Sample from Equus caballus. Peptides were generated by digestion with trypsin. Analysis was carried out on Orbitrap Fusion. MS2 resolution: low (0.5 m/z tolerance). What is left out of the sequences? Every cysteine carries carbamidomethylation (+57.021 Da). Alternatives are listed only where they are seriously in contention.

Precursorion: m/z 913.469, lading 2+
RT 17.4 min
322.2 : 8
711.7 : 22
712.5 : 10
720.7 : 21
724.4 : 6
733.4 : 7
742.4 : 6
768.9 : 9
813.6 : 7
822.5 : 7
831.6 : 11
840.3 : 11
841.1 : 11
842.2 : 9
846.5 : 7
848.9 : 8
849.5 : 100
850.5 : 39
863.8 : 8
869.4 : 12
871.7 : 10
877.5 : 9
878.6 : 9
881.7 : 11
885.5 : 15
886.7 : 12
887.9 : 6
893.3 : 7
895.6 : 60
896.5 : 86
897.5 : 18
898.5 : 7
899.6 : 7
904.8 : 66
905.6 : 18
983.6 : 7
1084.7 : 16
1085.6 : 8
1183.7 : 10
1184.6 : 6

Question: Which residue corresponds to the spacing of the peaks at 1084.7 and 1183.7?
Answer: Between the peaks lies a gap of 99.0, matching valine (V), for which the residue mass is 99.1.

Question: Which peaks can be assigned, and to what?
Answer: y6+ 733.4, y7+ +L 846.5, y8+ +H 983.6, y9+ +T 1084.7, y10+ +V 1183.7, y12++ +QK 720.7, y14++ +AD 813.6, y15++ +A 848.9, b7+ 742.4, y13-H2O++ 768.9, b7-H2O+ 724.4, p-H2O++ 904.8, y9+ M+1 1085.6, y10+ M+1 1184.6

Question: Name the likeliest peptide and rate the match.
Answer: EAADQKVTHLTEELNK
Probability: 0.99
Next best: n/a

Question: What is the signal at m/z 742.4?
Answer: The peak at m/z 742.4 belongs to b7+, i.e. the first 7 residues (EAADQKV), charge 1+.

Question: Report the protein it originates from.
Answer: Early endosome antigen 1 (EEA1, A0A3Q2IC79), residues 228 to 243.